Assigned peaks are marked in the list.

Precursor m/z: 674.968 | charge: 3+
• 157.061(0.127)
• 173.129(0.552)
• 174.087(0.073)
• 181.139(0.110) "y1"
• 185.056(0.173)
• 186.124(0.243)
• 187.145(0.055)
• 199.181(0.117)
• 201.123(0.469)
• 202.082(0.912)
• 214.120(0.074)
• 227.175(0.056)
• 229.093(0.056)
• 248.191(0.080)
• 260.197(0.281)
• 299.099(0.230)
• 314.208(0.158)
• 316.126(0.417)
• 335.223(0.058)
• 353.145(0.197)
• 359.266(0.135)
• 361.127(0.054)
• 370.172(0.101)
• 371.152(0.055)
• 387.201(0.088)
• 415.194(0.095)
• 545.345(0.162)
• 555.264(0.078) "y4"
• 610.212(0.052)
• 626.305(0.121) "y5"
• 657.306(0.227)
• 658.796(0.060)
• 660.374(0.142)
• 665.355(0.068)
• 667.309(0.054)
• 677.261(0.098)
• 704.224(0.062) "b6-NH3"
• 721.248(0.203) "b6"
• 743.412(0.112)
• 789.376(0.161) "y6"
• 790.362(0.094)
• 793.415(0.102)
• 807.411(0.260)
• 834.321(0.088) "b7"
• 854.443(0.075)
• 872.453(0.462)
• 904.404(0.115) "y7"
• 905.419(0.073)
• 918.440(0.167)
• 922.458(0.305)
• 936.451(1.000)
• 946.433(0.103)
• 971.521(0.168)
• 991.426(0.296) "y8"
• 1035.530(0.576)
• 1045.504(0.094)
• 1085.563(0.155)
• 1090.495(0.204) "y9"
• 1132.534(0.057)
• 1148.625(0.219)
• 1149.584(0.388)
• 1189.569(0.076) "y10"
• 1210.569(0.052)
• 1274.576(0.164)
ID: TDM[Oxidation]DNQIVVSDYAQMDR[Label:13C(6)] (0.90)
Elemental formula: C75[13C]6H129N23O33S2 | Calculated mass: 2021.8766 Da | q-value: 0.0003 | Protein match: T-complex protein 1 subunit delta (CCT4, P50991) | Protein positions: 258-274 | Species: Homo sapiens | Observed mass: 2021.882 Da

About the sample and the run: Sample from Homo sapiens. Experimental condition: strain: HAP1; material: cells; dose: 5 µM; time: 4 hours; extract: diGly (ubiquitin remnant) peptide enrichment. The peptides come from proteins digested with trypsin. Spectra were recorded on Q Exactive Plus using HCD fragmentation.